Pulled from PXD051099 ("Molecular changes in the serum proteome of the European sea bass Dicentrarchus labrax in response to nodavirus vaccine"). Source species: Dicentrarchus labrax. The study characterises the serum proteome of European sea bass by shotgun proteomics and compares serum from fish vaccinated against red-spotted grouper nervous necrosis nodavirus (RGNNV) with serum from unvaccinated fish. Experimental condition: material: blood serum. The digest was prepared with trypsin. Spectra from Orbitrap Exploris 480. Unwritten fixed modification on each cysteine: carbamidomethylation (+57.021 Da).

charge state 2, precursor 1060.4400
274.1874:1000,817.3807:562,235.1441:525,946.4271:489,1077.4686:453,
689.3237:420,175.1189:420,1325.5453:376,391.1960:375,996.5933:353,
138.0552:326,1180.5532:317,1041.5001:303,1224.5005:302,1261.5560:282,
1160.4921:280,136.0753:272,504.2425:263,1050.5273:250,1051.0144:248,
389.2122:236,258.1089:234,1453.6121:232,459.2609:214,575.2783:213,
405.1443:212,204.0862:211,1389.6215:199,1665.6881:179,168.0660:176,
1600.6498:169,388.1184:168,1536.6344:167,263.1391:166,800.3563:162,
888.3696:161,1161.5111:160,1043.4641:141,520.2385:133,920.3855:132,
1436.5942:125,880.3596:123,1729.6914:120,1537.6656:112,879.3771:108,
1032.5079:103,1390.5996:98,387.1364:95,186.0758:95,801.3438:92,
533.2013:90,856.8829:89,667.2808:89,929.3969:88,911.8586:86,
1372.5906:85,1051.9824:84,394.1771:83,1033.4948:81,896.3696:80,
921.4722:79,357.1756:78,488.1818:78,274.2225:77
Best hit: YVQEM(ox)QTM(ox)MEQNADDVR 98%
Calculated mass: 2118.8656 Da; Error: -0.1 ppm; Bonds covered: 15 of 16; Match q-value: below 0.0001; Protein: Apolipoprotein Ea (apoea, A0A8C4E134); Neutral mass: 2118.865 Da
Fragment annotation: 136.0753: imm Y; 175.1189: y1; 235.1441: a2; 258.1089: internal-QE; 263.1391: b2; 274.1874: y2; 357.1756: internal-VQE; 387.1364: internal-QEM(ox)-H2O; 389.2122: y3; 391.1960: b3; 405.1443: internal-QEM(ox); 504.2425: y4; 520.2385: b4; 533.2013: internal-QEM(ox)Q; 575.2783: y5; 667.2808: b5; 689.3237: y6; 800.3563: y7-NH3; 817.3807: y7; 896.3696: b7; 920.3855: y15-H2O++; 929.3969: y8-NH3; 946.4271: y8; 1077.4686: y9; 1224.5005: y10; 1261.5560: y11-CH4SO; 1325.5453: y11; 1436.5942: y12-NH3; 1453.6121: y12; 1536.6344: y13-CH4SO; 1600.6498: y13; 1665.6881: y14-CH4SO; 1729.6914: y14